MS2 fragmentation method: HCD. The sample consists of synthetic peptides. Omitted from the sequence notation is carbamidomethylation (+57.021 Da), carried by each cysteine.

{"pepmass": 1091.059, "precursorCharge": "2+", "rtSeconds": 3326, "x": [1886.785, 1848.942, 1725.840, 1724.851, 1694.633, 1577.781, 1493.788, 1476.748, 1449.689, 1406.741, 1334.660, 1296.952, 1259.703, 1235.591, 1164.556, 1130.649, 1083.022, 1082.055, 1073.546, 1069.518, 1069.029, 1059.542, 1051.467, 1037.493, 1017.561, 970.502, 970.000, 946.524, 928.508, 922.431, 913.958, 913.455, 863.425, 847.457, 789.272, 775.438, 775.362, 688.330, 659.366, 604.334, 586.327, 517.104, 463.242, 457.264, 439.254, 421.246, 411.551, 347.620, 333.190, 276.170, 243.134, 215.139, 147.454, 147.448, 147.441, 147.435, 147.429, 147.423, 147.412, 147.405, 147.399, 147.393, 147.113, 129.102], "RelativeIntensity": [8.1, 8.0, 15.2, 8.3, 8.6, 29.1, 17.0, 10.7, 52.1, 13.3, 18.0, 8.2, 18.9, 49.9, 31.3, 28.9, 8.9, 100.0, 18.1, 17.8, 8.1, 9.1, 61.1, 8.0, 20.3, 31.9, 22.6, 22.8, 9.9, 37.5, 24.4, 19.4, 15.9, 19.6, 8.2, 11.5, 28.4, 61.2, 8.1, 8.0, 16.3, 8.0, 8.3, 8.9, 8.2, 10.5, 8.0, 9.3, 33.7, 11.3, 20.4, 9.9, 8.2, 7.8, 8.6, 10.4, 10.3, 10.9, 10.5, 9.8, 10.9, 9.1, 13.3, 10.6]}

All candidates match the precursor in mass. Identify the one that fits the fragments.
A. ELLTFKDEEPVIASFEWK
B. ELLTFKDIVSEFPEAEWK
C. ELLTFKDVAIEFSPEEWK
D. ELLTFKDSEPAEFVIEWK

Option C: ELLTFKDVAIEFSPEEWK. Matching the b and y ions to the spectrum gives 13 for A, 13 for B, 23 for C and 13 for D.

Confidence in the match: 99%
Fragment matches: 147.113 -> y1 | 333.190 -> y2 | 688.330 -> y5 | 775.362 -> y6 | 922.431 -> y7 | 1051.467 -> y8 | 1164.556 -> y9 | 1235.591 -> y10 | 1334.660 -> y11 | 1449.689 -> y12 | 1577.781 -> y13 | 1724.851 -> y14 | 913.455 -> y15^2 | 970.000 -> y16^2 | 243.134 -> b2 | 457.264 -> b4 | 604.334 -> b5 | 847.457 -> b7 | 946.524 -> b8 | 1017.561 -> b9 | 1130.649 -> b10 | 1493.788 -> b13 | 1848.942 -> b16 | 129.102 -> y1-H2O | 439.254 -> b4-H2O | 586.327 -> b5-H2O | 928.508 -> b8-H2O | 1476.748 -> b13-NH3 | 215.139 -> a2 | 1082.055 -> p-H2O^2 | 276.170 -> int(FK) | 913.958 -> y15^2 iso1 | 970.502 -> y16^2 iso1 | 1725.840 -> y14 iso1